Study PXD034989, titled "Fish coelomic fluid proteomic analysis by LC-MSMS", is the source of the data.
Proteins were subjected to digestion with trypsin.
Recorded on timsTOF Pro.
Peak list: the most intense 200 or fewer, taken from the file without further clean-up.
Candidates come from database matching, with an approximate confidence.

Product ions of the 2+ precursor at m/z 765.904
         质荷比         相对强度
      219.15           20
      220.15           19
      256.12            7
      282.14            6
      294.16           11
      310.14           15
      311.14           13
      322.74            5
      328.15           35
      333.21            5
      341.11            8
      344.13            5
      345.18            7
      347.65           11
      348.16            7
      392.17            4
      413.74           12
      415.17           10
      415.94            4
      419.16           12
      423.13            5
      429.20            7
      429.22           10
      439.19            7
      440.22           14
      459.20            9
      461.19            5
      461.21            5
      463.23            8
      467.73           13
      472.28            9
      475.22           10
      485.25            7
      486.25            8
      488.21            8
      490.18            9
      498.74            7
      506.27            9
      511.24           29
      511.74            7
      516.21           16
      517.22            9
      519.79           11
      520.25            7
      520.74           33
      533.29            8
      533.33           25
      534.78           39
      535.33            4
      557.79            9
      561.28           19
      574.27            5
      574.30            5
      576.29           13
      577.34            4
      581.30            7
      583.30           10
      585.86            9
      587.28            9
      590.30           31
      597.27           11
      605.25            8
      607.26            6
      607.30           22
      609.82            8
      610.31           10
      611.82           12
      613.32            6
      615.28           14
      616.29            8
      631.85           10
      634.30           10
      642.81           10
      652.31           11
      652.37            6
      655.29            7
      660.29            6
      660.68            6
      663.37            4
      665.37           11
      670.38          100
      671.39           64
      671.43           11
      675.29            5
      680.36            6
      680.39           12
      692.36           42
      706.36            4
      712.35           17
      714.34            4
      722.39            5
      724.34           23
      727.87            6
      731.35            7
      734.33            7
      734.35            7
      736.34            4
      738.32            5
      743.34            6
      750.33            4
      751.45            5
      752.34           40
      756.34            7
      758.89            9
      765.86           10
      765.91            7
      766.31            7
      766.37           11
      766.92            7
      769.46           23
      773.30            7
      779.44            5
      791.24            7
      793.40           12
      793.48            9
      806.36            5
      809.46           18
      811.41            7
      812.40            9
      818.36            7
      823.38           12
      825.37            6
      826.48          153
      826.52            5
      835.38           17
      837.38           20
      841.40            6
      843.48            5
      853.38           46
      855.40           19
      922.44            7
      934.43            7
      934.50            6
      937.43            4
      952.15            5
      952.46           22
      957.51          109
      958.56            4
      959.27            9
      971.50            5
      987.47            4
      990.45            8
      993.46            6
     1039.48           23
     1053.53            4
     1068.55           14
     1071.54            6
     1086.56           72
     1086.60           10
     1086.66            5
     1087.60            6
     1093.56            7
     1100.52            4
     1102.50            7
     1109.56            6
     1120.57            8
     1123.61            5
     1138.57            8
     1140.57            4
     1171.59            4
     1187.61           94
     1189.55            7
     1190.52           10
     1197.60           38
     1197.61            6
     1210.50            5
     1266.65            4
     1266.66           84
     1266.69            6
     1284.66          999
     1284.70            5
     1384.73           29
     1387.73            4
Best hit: FVPTEMGVHTVSVK 99%
Mods: none; Formula: C69H111N17O20S; Calculated mass: 1529.7912 Da; Intensity explained: 59%; Bond coverage: 10 of 13; Observed mass: 1529.793 Da; Residues the ladder does not order: T10-V11, S12-K14
What each peak is: 333.21 y3 +SVK, 533.33 y5 +TV, 670.38 y6 +H, 769.46 y7 +V, 826.48 y8 +G, 413.74 y8^2+, 957.51 y9 +M, 1086.56 y10 +E, 1187.61 y11 +T, 1284.66 y12 +P, 692.36 y13^2+ +V, 652.37 y6-H2O, 751.45 y7-H2O, 809.46 y8-NH3, 1068.55 y10-H2O, 534.78 y10-H2O^2+, 1266.66 y12-H2O, 634.30 b12-H2O^2+, 219.15 a2, 765.91 precursor^2+, 294.16 internal-GVH, 328.15 internal-PTE, 419.16 internal-TEMG, 516.21 internal-PTEMG, 615.28 internal-PTEMGV, 517.22 internal-PTEMG 13C, 616.29 internal-PTEMGV 13C, 671.39 y6 13C